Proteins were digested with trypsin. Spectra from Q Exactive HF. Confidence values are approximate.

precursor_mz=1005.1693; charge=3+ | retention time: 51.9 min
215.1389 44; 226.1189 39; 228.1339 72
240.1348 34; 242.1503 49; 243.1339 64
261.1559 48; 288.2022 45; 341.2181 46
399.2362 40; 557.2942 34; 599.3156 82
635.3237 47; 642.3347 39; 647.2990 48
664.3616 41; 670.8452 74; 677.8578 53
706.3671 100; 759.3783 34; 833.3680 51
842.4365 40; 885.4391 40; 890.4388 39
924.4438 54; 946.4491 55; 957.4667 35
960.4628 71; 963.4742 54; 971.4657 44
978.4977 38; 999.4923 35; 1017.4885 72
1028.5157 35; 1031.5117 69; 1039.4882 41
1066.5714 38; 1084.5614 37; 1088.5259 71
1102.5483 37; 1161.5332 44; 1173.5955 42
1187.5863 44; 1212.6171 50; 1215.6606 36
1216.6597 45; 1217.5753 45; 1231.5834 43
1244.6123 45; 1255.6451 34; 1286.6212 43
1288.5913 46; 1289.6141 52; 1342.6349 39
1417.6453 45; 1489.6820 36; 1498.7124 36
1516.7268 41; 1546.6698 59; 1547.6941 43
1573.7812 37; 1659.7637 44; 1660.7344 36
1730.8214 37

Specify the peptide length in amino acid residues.
Number of residues: 26.

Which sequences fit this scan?
RLEAEKDELQAALEEAEAALE[Carbamidomethyl]QEENK 85%

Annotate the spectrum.
261.1559 (y2), 647.2990 (y5), 833.3680 (y6), 946.4491 (y7), 1017.4885 (y8), 1088.5259 (y9), 1217.5753 (y10), 1288.5913 (y11), 1417.6453 (y12), 1546.6698 (y13), 1659.7637 (y14), 1730.8214 (y15), 399.2362 (b3), 599.3156 (b5), 842.4365 (b7), 971.4657 (b8), 1084.5614 (b9), 1212.6171 (b10), 642.3347 (b11++), 677.8578 (b12++), 963.4742 (b17++), 1066.5714 (b9-H2O), 890.4388 (b16-NH3++), 999.4923 (precursor-NH3+++)

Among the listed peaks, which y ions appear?
y2, y5, y6, y7, y8, y9, y10, y11, y12, y13, y14 and y15.